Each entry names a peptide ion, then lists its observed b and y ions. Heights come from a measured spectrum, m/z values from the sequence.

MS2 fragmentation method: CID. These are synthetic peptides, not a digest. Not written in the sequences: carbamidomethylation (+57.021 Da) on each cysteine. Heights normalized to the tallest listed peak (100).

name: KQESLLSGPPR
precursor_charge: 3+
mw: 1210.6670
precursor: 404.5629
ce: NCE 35
mzs: [175.1190,185.1159,213.6266,257.1608,272.1717,293.6634,313.6847,350.2054,369.2245,370.2267,386.2034,393.7214,413.7427,422.2322,426.2459,473.2354,478.2640,513.2780,519.2849,542.2933,586.3195,626.3621,699.4036,786.4356]
intensities: [7,22,15,85,11,7,33,74,78,19,41,89,37,48,52,11,4,100,7,11,48,4,44,4]
label: ["y1","y3++","y4++","b2","y2","b5++","y6++","b6++","y3","y7++","b3","b7++","y8++","b8++","y4","b4","y9++","y5","b10++","y10++","b5","y6","b6","b7"]

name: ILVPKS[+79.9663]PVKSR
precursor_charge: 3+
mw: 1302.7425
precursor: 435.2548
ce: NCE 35
mzs: [175.1190,227.1754,262.1510,293.6872,326.2438,359.6986,377.1864,390.2459,423.2966,441.2339,489.7603,539.2944,586.3671,595.8365,753.3655]
intensities: [1,45,1,7,10,21,1,2,3,20,86,100,3,17,2]
label: ["y1","b2","y2","y5++","b3","b6++","y6++","y3","b4","y7++","y8++","y9++","y5","y10++","y6"]

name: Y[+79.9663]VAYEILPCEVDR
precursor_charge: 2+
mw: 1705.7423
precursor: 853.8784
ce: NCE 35
mzs: [343.1053,414.1425,518.2569,577.2058,678.2875,682.8294,706.2484,775.3403,819.3325,888.4244,932.4165,1001.5084,1029.4692,1130.5510,1293.6144,1318.5425,1364.6515,1417.6110]
intensities: [3,5,1,4,3,2,6,100,28,34,60,11,1,14,5,1,3,1]
label: ["b2","b3","y4","b4","y5","y11++","b5","y6","b6","y7","b7","y8","b8","y9","y10","b10","y11","b11"]

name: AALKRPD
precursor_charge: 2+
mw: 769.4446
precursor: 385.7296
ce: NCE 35
mzs: [134.0448,143.0815,231.0975,256.1656,258.1505,270.6844,314.6925,319.2108,350.2110,515.2936,540.3616,628.3777,637.4144,699.4148]
intensities: [2,8,11,3,2,1,100,7,38,46,8,33,1,1]
label: ["y1","b2","y2","b3","y4++","b5++","y5++","b6++","y6++","y4","b5","y5","b6","y6"]

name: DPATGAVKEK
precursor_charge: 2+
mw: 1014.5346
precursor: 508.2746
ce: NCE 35
mzs: [213.0870,276.1554,284.1241,316.1923,366.7162,370.7005,385.1718,402.2347,435.2218,442.1932,450.7611,503.3188,574.3559,612.2988,631.3774,732.4250,740.3937,803.4622,869.4363]
intensities: [2,2,3,1,3,2,7,5,4,19,100,4,2,2,15,10,2,4,4]
label: ["b2","y2","b3","y6++","y7++","b8++","b4","y8++","b9++","b5","y9++","y4","y5","b7","y6","y7","b8","y8","b9"]

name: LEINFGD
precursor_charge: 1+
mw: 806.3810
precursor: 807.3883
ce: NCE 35
mzs: [243.1339,338.1347,356.2180,452.1776,470.2609,565.2617,617.3293,674.3508,694.3043]
intensities: [6,8,6,20,14,54,100,21,7]
label: ["b2","y3","b3","y4","b4","y5","b5","b6","y6"]

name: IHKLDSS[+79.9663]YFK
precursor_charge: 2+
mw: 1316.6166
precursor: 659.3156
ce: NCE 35
mzs: [251.1503,294.1812,304.1818,347.6978,356.1411,379.2452,413.6546,431.1969,457.2445,470.1966,492.3293,534.2441,586.2628,602.7736,607.3562,624.2429,694.3882,711.2750,826.3019,861.3866,939.3859,1024.4500,1067.4810,1171.5183]
intensities: [98,28,3,35,6,20,4,8,39,13,28,6,20,100,62,27,7,25,27,3,54,4,75,15]
label: ["b2","y2","b5++","b6++","y5++","b3","y6++","b7++","y3","y7++","b4","y8++","b9++","y9++","b5","y4","b6","y5","y6","b7","y7","b8","y8","b9"]

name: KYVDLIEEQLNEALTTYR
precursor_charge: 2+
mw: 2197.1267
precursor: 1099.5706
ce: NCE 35
mzs: [338.1823,391.2340,439.2299,506.2609,540.2776,559.7900,619.3450,653.3617,724.3988,732.4291,733.8597,790.4017,853.4414,861.4716,930.9831,953.9915,967.4843,990.5142,1012.5148,1035.5231,1080.5684,1118.5729,1208.6270,1231.6569,1337.6696,1345.6998,1466.7122,1474.7424,1545.7795,1579.7963,1658.8635,1692.8802,1759.9113,1807.9072,1860.9590,1906.9757]
intensities: [3,5,12,15,29,1,11,24,32,29,7,1,22,21,1,3,63,23,3,8,43,13,48,28,60,11,100,16,15,41,20,32,8,15,3,8]
label: ["y2","b3","y3","b4","y4","b9++","b5","y5","y6","b6","y12++","y13++","y7","b7","b16++","y16++","y8","b8","b17++","y17++","y9","b9","y10","b10","y11","b11","y12","b12","b13","y13","b14","y14","b15","y15","b16","y16"]

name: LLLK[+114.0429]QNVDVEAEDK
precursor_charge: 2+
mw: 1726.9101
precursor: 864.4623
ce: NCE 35
mzs: [262.1397,340.2595,391.1823,462.2195,509.7380,519.8007,569.3350,582.3973,591.2620,633.8563,669.3748,690.3304,694.8362,710.4559,733.8961,751.3783,791.4096,805.3574,807.9203,824.4988,904.4258,923.5673,1018.4688,1038.5942,1137.6626,1146.5273,1266.7052,1337.7423,1388.6652,1466.7849,1501.7493,1581.8119]
intensities: [8,2,5,21,1,2,2,21,24,2,3,30,63,13,5,100,5,45,31,13,16,21,44,16,20,50,17,6,11,10,5,7]
label: ["y2","b3","y3","y4","y9++","b8++","b9++","b4","y5","b10++","b11++","y6","y11++","b5","b12++","y12++","b13++","y7","y13++","b6","y8","b7","y9","b8","b9","y10","b10","b11","y11","b12","y12","b13"]

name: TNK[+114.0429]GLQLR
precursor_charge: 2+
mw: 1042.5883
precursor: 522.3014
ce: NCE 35
mzs: [175.1190,216.0979,258.1323,288.2030,378.7036,414.7561,416.2616,435.2456,458.2358,471.7776,515.2573,529.3456,586.3671,628.3413,756.3999,828.5050,869.4839]
intensities: [19,8,3,25,1,74,50,2,50,23,11,10,100,17,12,32,17]
label: ["y1","b2","b4++","y2","b6++","y6++","y3","b7++","b3","y7++","b4","y4","y5","b5","b6","y6","b7"]

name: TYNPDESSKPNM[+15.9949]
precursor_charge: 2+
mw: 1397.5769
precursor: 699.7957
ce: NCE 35
mzs: [265.1183,377.1489,379.1612,462.1924,476.2140,505.2439,510.7188,511.7249,567.7402,591.2409,592.2759,617.2728,679.3079,720.2835,807.3156,808.3505,894.3476,923.3775,1020.4302,1022.4425,1134.4731,1233.5382]
intensities: [16,16,7,3,2,9,6,3,100,6,8,4,17,4,2,12,8,3,94,14,35,2]
label: ["b2","y3","b3","y8++","b4","y4","y9++","b9++","y10++","b5","y5","b11++","y6","b6","b7","y7","b8","y8","y9","b9","y10","b11"]

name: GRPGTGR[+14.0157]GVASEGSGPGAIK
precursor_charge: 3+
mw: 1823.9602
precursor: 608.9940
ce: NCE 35
mzs: [214.1299,260.1969,331.2340,348.6986,368.2041,426.7436,462.2621,469.2518,485.3082,487.2511,505.7781,526.2732,536.7853,542.3297,565.2960,570.2994,598.8102,629.3617,642.3262,670.8369,678.8651,686.3832,696.3900,719.3633,729.3890,747.8740,757.8997,783.3926,806.4261,815.4258,839.9346,902.4578,973.4949,1072.5634,1129.5848]
intensities: [5,4,1,3,1,2,3,1,4,3,2,2,1,4,3,14,7,2,6,18,1,8,1,2,1,18,3,100,39,2,62,3,3,1,2]
label: ["b2","y2","y3","b7++","b4","b9++","b10++","b5","y5","y11++","b11++","b6","y12++","y6","y13++","b12++","b13++","y7","b14++","b15++","y15++","y8","b7","b16++","y16++","b17++","y17++","b18++","y18++","y9","b19++","y10","y11","y12","y13"]